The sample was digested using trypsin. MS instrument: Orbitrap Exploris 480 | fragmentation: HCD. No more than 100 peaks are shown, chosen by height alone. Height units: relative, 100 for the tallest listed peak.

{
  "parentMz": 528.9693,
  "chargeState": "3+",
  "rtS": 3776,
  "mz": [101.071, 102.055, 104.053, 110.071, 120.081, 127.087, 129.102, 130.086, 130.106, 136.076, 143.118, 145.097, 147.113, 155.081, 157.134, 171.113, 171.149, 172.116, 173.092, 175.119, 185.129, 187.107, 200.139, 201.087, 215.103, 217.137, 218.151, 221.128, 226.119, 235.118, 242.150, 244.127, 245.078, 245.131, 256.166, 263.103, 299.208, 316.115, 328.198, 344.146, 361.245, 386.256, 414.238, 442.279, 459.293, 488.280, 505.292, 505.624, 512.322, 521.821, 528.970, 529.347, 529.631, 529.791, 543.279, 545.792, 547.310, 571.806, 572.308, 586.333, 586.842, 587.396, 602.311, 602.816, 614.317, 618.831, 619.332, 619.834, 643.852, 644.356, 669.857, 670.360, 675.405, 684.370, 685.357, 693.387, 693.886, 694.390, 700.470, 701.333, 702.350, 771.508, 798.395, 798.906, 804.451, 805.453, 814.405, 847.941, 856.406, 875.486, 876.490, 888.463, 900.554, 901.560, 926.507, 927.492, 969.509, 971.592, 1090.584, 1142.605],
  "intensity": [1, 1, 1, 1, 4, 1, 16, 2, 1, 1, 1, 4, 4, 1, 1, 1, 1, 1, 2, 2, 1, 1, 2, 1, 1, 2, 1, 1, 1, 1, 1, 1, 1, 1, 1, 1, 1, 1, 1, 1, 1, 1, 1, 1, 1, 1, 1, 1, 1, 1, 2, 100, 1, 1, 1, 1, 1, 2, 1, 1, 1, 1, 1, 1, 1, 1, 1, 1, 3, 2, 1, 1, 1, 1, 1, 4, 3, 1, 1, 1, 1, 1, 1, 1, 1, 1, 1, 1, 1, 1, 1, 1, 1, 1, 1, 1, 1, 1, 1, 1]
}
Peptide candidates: {"TLAQAEAEAKAIQLK": "good, 90%"}
Calculated monoisotopic mass: 1583.8883 Da
Intensity explained: 17%
Bond coverage: 6 of 14
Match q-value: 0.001
Protein: Flotillin-like protein (BT_4220, Q8A001)
Protein positions: 413-427
Neutral mass: 1583.886 Da
Peptide ends: one end was not made by the enzyme
Stretches of unproven order: T1-Q4, A5-E6, K10-L14
Identified fragments: 147.113 is y1, 700.470 is y6, 771.508 is y7, 386.256 is y7++, 900.554 is y8, 971.592 is y9, 586.333 is y11++, 414.238 is b4, 614.317 is b6, 685.357 is b7, 814.405 is b8, 129.102 is y1-H2O, 130.086 is y1-NH3, 528.970 is precursor+++, 101.071 is immonium Q, 102.055 is immonium E, 130.106 is y1-H2O iso1, 901.560 is y8 iso1